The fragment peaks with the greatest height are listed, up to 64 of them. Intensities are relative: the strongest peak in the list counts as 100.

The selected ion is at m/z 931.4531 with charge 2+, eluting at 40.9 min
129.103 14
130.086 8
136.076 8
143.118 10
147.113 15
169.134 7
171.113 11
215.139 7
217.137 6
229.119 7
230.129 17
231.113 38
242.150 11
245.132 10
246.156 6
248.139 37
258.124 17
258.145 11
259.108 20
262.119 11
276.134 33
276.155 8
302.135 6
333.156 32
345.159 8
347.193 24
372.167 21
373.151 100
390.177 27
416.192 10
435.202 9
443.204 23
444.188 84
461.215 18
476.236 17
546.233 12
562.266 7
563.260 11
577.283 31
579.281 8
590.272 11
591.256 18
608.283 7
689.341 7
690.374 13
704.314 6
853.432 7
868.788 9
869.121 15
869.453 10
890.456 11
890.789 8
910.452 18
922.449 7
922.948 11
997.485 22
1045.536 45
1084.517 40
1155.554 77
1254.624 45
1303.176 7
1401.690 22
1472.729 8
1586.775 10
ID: QFNAFVASSGYLTEAEK
Estimated confidence: very strong, 99%
Modifications: none
Theoretical neutral mass: 1860.8894 Da
Precursor mass error: +1.2 ppm
Backbone bonds with an ion: 15 of 16
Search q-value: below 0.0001
Organism: Aliivibrio salmonicida
Order taken from the database: Q1-F2
Fragment assignments: 129.10: y1-H2O | 130.09: y1-NH3 | 136.08: Imm-Y | 143.12: int. VA-CO | 147.11: y1 | 171.11: int. VA | 215.14: int. LT | 248.14: a2 | 258.12: b2-H2O | 258.15: y2-H2O | 259.11: b2-NH3 | 262.12: int. FN | 276.13: b2 | 276.16: y2 | 302.14: int. TEA | 333.16: int. FNA | 347.19: y3 | 372.17: b3-H2O | 373.15: b3-NH3 | 390.18: b3 | 443.20: b4-H2O | 444.19: b4-NH3 | 461.22: b4 | 476.24: y4 | 577.28: y5 | 590.27: b5-H2O | 591.26: b5-NH3 | 608.28: b5 | 689.34: b6-H2O | 690.37: y6 | 853.43: y7 | 910.45: y8 | 922.45: prec-H2O(2+) | 922.95: prec-NH3(2+) | 997.49: y9 | 1084.52: y10 | 1155.55: y11 | 1254.62: y12 | 1401.69: y13 | 1472.73: y14

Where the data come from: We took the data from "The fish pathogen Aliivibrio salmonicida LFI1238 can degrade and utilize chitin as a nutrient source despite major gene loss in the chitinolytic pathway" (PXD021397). The sample originates from Aliivibrio salmonicida LFI1238. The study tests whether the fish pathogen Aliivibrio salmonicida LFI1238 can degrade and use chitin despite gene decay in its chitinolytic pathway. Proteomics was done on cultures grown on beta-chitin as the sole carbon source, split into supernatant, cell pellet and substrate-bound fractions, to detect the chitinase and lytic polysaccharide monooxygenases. Digestion was done with trypsin. Fragmentation by HCD; spectra measured on Q Exactive.